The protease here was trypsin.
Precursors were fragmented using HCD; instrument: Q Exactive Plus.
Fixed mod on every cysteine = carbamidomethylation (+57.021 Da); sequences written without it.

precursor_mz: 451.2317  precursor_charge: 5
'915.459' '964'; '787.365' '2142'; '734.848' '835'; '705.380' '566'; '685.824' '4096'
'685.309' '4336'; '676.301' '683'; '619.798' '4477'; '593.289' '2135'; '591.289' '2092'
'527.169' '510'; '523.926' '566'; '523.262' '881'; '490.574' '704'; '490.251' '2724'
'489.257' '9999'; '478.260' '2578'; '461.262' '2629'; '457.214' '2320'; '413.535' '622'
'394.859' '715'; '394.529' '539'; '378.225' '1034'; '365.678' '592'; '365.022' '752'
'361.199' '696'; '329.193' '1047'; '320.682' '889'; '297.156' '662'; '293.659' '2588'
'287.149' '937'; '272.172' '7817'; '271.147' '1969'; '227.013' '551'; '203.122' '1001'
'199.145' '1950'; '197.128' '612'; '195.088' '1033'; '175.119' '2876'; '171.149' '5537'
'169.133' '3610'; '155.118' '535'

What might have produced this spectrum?
1. FRGQPVVVMGHEKGHDTTTR | confident, 99%

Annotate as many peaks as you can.
175.119 is y1, 478.260 is y4, 593.289 is y5, 365.678 is y6 2+, 787.365 is y7, 915.459 is y8, 591.289 is y10 2+, 394.529 is y10 3+, 619.798 is y11 2+, 413.535 is y11 3+, 457.214 is y12 3+, 734.848 is y13 2+, 523.262 is y14 3+, 361.199 is b3, 489.257 is b4, 293.659 is b5 2+, 287.149 is b2-NH3, 461.262 is a4, 169.133 is internal-PV-CO, 171.149 is internal-VV-CO, 195.088 is internal-GH, 197.128 is internal-PV, 199.145 is internal-VV

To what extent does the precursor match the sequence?
That is an error of -2.6 ppm, since the calculated m/z is 451.2329.

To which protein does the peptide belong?
Acetyl-coenzyme A carboxylase carboxyl transferase subunit alpha (accA, B8H2N7), residues 106 to 125.

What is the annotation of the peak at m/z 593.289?
mz=593.289; ion=y5; description=the last 5 residues (DTTTR), charge 1+